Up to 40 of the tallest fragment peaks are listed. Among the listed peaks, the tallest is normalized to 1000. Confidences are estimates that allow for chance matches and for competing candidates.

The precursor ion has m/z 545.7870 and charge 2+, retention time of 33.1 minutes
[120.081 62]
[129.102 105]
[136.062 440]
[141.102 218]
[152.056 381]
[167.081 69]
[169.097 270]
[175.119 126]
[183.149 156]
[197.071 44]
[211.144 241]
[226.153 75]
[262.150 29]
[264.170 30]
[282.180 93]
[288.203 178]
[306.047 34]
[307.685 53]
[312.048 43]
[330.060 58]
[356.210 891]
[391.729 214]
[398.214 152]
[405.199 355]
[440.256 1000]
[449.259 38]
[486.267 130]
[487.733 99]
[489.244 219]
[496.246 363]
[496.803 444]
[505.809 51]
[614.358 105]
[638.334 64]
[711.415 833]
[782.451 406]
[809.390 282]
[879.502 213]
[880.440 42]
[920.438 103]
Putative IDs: {"IPAPKES(+79.97)LR": 0.99}
PTMs: phosphorylation on S7
Elemental formula: C45H80N13O16P
Precursor error: +1.0 ppm
Share of listed intensity explained: 70%
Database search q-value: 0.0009
Source protein: Kinesin-like protein KIF2C (KIF2C, Q99661)
Protein positions: 100-108
Taxon: Homo sapiens
Peak assignments: 440.256 y8-H3PO4 2+, 356.210 y6-H3PO4 2+, 711.415 y6-H3PO4, 782.451 y7-H3PO4, 405.199 y6 2+, 809.390 y6, 169.097 PA internal, 211.144 b2, 489.244 y8 2+, 141.102 PA-CO internal, 391.729 y7-H3PO4 2+, 879.502 y8-H3PO4, 288.203 y2, 183.149 a2, 486.267 y4-H3PO4, 175.119 y1, 614.358 y5-H3PO4, 282.180 b3, 226.153 PK internal, 307.685 y5-H3PO4 2+, 264.170 b3-H2O

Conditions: Origin (species): Homo sapiens. Urea lysis, trypsin digestion, Oasis HLB desalting, TiO2 phosphopeptide enrichment; LC-MS/MS on Dionex UltiMate 3000 with Q Exactive Plus, 60 min gradient, data-dependent HCD acquisition. Sample conditions: material: cancer cell line. Peptides were generated by digestion with trypsin. The peptides were measured on Q Exactive Plus.